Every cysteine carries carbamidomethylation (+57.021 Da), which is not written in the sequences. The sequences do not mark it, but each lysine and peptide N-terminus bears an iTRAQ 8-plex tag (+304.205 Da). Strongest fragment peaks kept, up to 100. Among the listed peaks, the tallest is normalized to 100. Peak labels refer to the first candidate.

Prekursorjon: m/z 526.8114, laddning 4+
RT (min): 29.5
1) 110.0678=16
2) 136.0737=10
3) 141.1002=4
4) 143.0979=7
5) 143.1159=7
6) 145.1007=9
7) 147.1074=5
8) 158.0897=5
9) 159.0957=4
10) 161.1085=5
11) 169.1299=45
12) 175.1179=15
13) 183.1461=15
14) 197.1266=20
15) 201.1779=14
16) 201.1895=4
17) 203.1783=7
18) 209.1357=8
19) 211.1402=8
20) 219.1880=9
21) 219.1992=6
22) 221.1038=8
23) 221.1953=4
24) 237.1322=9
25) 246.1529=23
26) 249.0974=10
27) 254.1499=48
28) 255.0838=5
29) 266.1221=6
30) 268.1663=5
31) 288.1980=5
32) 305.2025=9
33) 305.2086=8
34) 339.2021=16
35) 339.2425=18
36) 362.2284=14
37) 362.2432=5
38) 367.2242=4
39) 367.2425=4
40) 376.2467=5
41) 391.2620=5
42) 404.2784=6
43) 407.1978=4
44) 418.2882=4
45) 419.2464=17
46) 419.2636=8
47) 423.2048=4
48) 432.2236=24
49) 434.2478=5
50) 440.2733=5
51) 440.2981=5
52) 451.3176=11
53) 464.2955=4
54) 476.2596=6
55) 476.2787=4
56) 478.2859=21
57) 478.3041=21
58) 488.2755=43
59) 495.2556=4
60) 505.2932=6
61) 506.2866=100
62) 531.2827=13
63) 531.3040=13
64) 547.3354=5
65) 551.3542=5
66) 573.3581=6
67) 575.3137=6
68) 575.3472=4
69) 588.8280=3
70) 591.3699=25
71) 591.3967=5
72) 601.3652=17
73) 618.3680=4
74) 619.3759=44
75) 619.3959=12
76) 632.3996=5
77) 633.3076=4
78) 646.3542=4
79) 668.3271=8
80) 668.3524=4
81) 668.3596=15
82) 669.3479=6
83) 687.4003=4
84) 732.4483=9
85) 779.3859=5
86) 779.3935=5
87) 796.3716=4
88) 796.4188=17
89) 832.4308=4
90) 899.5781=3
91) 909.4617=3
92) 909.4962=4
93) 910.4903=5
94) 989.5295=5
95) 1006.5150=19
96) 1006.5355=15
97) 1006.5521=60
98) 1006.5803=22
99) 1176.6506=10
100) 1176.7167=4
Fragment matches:
175.1179: y1
246.1529: y2
432.2236: y4
531.2827: y5
668.3524: y6
796.4188: y7
909.4962: y8
1006.5355: y9
1176.6506: y11
588.8280: y11(2+)
362.2284: b1
419.2636: b2
506.2866: b3
619.3759: b4
732.4483: b5
158.0897: y1-NH3
779.3859: y7-NH3
989.5295: y9-NH3
495.2556: y9-NH3(2+)
488.2755: b3-H2O
601.3652: b4-H2O
391.2620: a2
478.2859: a3
254.1499: internal PVG
268.1663: internal GLP
339.2021: internal PLQ
476.2596: internal PLQH
Best candidate: GGSIIPVGLPLQHVGEAR
Conf.: 0.99
Mods: only the fixed ones | Formula: C87[13C]7H158N27[15N]O26 | Calculated mass: 2103.2107 Da | Error: +2.7 ppm | Backbone bonds with an ion: 14 of 17 | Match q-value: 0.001 | Protein match: DUF5110 domain-containing protein (Ahy_Scaffold1g107315, A0A444WVB5) | Location: 649-666 | Neutral mass: 2103.216 Da

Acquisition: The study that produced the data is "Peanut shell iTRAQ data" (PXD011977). The biological source of the sample is Arachis hypogaea. Protein digestion was performed with trypsin. Acquisition instrument: TripleTOF 5600.